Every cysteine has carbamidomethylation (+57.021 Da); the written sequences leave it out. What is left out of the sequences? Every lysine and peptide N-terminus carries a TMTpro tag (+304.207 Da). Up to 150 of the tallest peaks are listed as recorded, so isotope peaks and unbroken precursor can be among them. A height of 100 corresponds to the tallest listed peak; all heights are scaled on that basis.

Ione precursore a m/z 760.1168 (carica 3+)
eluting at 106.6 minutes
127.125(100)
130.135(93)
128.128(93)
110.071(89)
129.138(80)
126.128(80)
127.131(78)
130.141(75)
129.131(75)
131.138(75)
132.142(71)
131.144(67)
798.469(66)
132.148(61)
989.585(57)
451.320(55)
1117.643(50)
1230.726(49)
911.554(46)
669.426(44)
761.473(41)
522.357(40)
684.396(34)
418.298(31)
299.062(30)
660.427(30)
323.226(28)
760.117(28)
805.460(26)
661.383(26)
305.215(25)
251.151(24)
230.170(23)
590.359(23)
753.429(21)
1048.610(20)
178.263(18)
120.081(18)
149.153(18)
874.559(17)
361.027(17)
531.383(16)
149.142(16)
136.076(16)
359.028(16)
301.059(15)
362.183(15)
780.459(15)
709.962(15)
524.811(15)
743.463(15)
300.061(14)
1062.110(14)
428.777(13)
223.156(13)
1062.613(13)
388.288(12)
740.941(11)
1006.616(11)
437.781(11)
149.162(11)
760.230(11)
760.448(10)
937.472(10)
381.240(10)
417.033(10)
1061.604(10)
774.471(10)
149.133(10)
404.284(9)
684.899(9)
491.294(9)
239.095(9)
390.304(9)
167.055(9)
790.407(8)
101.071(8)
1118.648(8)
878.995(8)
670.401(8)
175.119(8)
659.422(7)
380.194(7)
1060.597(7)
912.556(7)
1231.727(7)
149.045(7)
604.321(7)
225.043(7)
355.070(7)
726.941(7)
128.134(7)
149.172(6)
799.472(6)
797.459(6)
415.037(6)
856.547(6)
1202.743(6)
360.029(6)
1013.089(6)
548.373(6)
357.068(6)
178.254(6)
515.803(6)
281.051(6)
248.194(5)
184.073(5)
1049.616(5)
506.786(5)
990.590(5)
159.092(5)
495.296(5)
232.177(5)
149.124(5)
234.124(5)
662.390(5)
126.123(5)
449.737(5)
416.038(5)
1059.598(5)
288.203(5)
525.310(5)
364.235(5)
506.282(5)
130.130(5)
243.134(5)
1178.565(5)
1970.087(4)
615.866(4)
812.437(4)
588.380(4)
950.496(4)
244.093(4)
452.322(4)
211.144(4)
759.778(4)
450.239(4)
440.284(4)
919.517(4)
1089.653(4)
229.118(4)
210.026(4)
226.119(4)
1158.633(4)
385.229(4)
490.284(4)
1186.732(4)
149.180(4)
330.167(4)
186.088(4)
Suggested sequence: LLETIDQLHLEFAK (high)
Modified residues: only the fixed ones; Explained intensity: 71%; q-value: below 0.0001; Stretches of unproven order: T4-I5
Fragment ions:
  127.125 reporter
  130.135 reporter
  128.128 reporter
  110.071 Imm-H
  129.138 reporter
  126.128 reporter
  127.131 reporter
  130.141 reporter
  129.131 reporter
  131.138 reporter
  132.142 reporter
  131.144 reporter
  798.469 y4
  132.148 reporter
  989.585 b6
  451.320 y1
  1117.643 b7
  1230.726 b8
  911.554 y5
  669.426 y3
  522.357 y2
  684.396 b9^2+
  418.298 b1
  660.427 b3
  760.117 precursor^3+
  805.460 b11^2+
  305.215 tag ion
  251.151 internal LH
  1048.610 y6
  120.081 Imm-F
  874.559 b5
  531.383 b2
  362.183 internal HLE-H2O
  780.459 y4-H2O
  524.811 y6^2+
  743.463 b4-H2O
  223.156 internal LH-CO
  740.941 b10^2+
  760.448 precursor^3+ iso1
  684.899 b9^2+ iso1
  390.304 a1
  101.071 Imm-Q
  1118.648 b7 iso1
  878.995 b12^2+
  380.194 internal HLE
  912.556 y5 iso1
  1231.727 b8 iso1
  128.134 reporter
  799.472 y4 iso1
  856.547 b5-H2O
  515.803 y6-H2O^2+
  1049.616 y6 iso1
  990.590 b6 iso1
  126.123 reporter
  525.310 y6^2+ iso1
  364.235 internal LHL
  130.130 reporter
  243.134 internal LE
  244.093 internal DQ
  452.322 y1 iso1
  1089.653 a7
  229.118 internal ID
  330.167 internal TID

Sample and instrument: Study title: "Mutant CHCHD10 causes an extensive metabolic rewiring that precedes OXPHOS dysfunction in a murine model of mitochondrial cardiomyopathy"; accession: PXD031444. Sample organism: Mus musculus. Sample conditions: material: heart. Protein cleavage by trypsin. Instrument: Orbitrap Fusion Lumos; fragmentation: HCD.